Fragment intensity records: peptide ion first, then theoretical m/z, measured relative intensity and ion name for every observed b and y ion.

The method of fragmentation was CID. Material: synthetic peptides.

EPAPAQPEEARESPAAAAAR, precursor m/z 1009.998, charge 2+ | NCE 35
317.193	1	y3
388.230	1	y4
395.193	1	b4
459.267	1	y5
466.230	1	b5
500.270	1	y10++
530.305	1	y6
535.789	8	y11++
594.288	1	b6
600.310	7	y12++
627.357	11	y7
653.307	1	b12++
664.831	1	y13++
691.341	2	b7
696.823	2	b13++
713.358	11	y14++
714.389	26	y8
745.350	1	b14++
777.387	5	y15++
780.868	1	b15++
812.906	5	y16++
816.387	1	b16++
820.384	6	b8
843.432	11	y9
851.905	1	b17++
861.432	48	y17++
896.950	100	y18++
949.426	6	b9
999.533	1	y10
1020.463	1	b10
1070.570	22	y11
1176.564	5	b11
1199.613	10	y12
1305.607	11	b12
1328.655	1	y13
1392.639	3	b13
1560.729	1	b15
1624.804	1	y16
1631.766	1	b16
1721.857	1	y17
1792.894	1	y18
1844.877	7	b19

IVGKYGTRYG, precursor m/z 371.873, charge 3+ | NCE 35
198.106	1	y3++
213.160	7	b2
239.103	1	y2
248.629	1	y4++
270.181	1	b3
277.140	1	y5++
281.173	1	b5++
358.672	1	y6++
360.208	1	b7++
395.204	1	y3
398.276	1	b4
422.719	1	y7++
451.230	100	y8++
496.251	1	y4
500.764	26	y9++
519.790	1	b9++
553.273	1	y5
561.340	1	b5
618.361	1	b6
716.336	2	y6
719.409	1	b7
844.431	1	y7
901.453	1	y8

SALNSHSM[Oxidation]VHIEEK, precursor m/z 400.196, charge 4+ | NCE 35
138.581	1	y2++
147.113	1	y1
159.076	5	b2
203.103	1	y3++
219.118	1	y5+++
252.141	1	y6+++
259.645	1	y4++
272.160	1	b3
276.155	1	y2
301.153	1	y7+++
305.651	1	b6++
328.174	1	y5++
330.164	1	y8+++
360.835	1	b10+++
375.850	1	y9+++
377.708	1	y6++
386.203	1	b4
404.861	1	y10+++
441.543	1	b12+++
442.875	6	y11+++
451.226	1	y7++
472.219	1	b9++
473.235	1	b5
480.570	100	y12+++
484.558	1	b13+++
494.742	1	y8++
504.249	11	y13+++
518.282	1	y4
540.748	1	b10++
563.271	1	y9++
597.290	1	b11++
606.788	2	y10++
655.341	1	y5
661.812	1	b12++
663.809	1	y11++
697.326	1	b7
754.409	1	y6
844.362	1	b8
901.445	1	y7
943.430	1	b9
988.477	1	y8

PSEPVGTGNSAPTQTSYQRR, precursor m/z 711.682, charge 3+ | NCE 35
230.143	1	y3++
314.135	5	b3
331.220	1	y2
355.191	1	y5++
405.714	1	y6++
411.187	1	b4
459.279	1	y3
510.256	3	b5
520.268	1	y8++
567.277	1	b6
568.794	4	y9++
604.313	2	y10++
622.342	1	y4
647.829	2	y11++
668.325	1	b7
704.850	1	y12++
725.346	1	b8
733.361	7	y13++
783.885	5	y14++
810.422	1	y6
812.395	11	y15++
839.389	1	b9
861.930	6	y16++
910.456	100	y17++
926.421	1	b10
938.480	1	y7
979.964	1	b19++
997.458	1	b11
1018.493	12	y19++
1039.528	1	y8
1094.511	1	b12
1136.581	1	y9
1195.559	1	b13
1207.618	1	y10
1294.650	1	y11
1424.665	1	b15

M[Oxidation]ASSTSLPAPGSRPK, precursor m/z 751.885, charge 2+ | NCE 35
219.080	1	b2
244.166	1	y2
306.112	1	b3
393.144	1	b4
400.267	1	y3
405.235	1	y8++
461.777	1	y9++
487.299	1	y4
494.192	1	b5
505.293	1	y10++
544.320	2	y5
555.817	1	y11++
581.224	1	b6
599.333	2	y12++
630.306	5	b13++
641.373	45	y6
642.849	15	y13++
678.367	1	y14++
678.832	1	b14++
694.308	5	b7
712.410	4	y7
791.360	3	b8
809.463	100	y8
862.398	4	b9
922.547	8	y9
959.450	1	b10
1009.579	11	y10
1016.472	1	b11
1103.504	1	b12
1110.627	4	y11
1197.659	4	y12
1259.605	3	b13
1284.691	2	y13
1355.728	1	y14
1356.658	1	b14

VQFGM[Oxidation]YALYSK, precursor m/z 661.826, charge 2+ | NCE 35
228.134	16	b2
234.145	4	y2
291.168	1	y5++
375.203	6	b3
397.208	12	y3
432.224	1	b4
446.218	1	y7++
474.728	2	y8++
510.292	7	y4
548.263	8	y9++
579.260	3	b5
581.329	5	y5
612.292	13	y10++
742.323	2	b6
744.393	6	y6
813.360	6	b7
891.428	4	y7
926.444	9	b8
948.450	28	y8
1089.507	8	b9
1095.518	100	y9
1176.539	2	b10
1223.577	1	y10

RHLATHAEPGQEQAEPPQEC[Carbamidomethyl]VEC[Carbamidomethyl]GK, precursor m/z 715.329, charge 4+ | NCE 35
204.129	1	b3++
204.134	1	y2
239.470	1	b6+++
247.107	1	y4++
263.149	1	b7+++
290.172	1	b5++
294.167	1	b2
296.642	1	y5++
306.163	1	b8+++
338.514	1	b9+++
357.521	1	b10+++
358.701	1	b6++
364.165	1	y3
376.657	1	y6++
394.220	1	b7++
400.207	1	b11+++
407.251	1	b3
441.178	1	y7++
443.222	3	b12+++
458.741	3	b8++
478.288	1	b4
493.208	3	y4
505.208	1	y8++
507.267	1	b9++
535.778	1	b10++
552.601	5	b15+++
579.336	1	b5
584.952	2	b16+++
592.276	1	y5
599.807	5	b11++
602.260	100	y10++
617.303	1	b17+++
659.989	1	b18+++
664.329	4	b12++
666.782	3	y11++
702.300	1	y12++
703.003	6	b19+++
728.358	11	b13++
752.307	2	y6
760.660	1	y20+++
763.877	9	b14++
766.329	1	y13++
787.432	1	b7
855.716	1	y23+++
876.924	1	b16++
881.349	2	y7
901.403	1	y24+++
916.475	1	b8
923.391	1	y16++
925.451	1	b17++
989.480	1	b18++
1009.408	1	y8
1013.528	1	b9
1054.001	1	b19++
1070.549	1	b10
1071.957	1	y19++
1106.460	2	y9
1134.016	1	b20++
1140.486	1	y20++
1183.551	1	b21++
1191.010	1	y21++
1198.608	1	b11
1203.513	12	y10
1226.529	1	y22++
1283.071	1	y23++
1327.650	1	b12
1328.087	1	b23++
1332.556	1	y11
1403.593	1	y12

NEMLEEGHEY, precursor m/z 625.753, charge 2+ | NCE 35
182.081	7	y1
244.093	18	b2
311.124	7	y2
375.133	29	b3
382.148	1	y6++
438.690	1	y7++
448.183	5	y3
470.695	6	b8++
488.217	18	b4
504.211	3	y8++
505.204	18	y4
535.216	100	b9++
568.732	4	y9++
617.260	29	b5
634.247	13	y5
746.303	10	b6
763.289	41	y6
803.324	2	b7
876.373	38	y7
940.383	32	b8
1007.414	45	y8
1069.426	41	b9
1136.456	1	y9

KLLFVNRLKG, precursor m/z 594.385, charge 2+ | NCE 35
204.134	5	y2
242.186	9	b2
294.185	1	y5++
301.207	1	b5++
317.218	2	y3
343.719	2	y6++
355.270	11	b3
358.229	1	b6++
417.253	7	y7++
436.279	4	b7++
473.795	26	y8++
492.821	17	b8++
502.339	14	b4
530.337	51	y9++
556.869	100	b9++
587.362	15	y5
601.407	10	b5
686.431	45	y6
715.450	4	b6
833.499	73	y7
871.551	28	b7
946.583	79	y8
984.635	31	b8
1059.667	32	y9
1112.730	1	b9

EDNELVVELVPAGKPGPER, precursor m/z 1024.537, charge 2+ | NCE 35
359.120	1	b3
401.214	1	y3
454.751	2	y9++
458.236	1	y4
488.162	1	b4
555.289	17	y5
560.827	1	y11++
601.246	3	b5
625.349	1	y12++
674.883	1	y13++
683.383	8	y6
700.315	4	b6
724.417	2	y14++
740.405	3	y7
747.396	1	b14++
795.922	1	b15++
799.383	2	b7
811.442	4	y8
824.433	2	b16++
872.959	1	b17++
902.502	14	y17++
908.495	100	y9
928.426	5	b8
937.481	1	b18++
960.015	2	y18++
1007.563	22	y10
1041.510	8	b9
1120.647	13	y11
1140.578	11	b10
1249.690	22	y12
1308.668	1	b12
1348.758	21	y13
1365.690	1	b13
1447.827	8	y14
1493.785	1	b14
1560.911	1	y15
1647.859	1	b16
1803.996	1	y17
1873.954	1	b18
1919.023	1	y18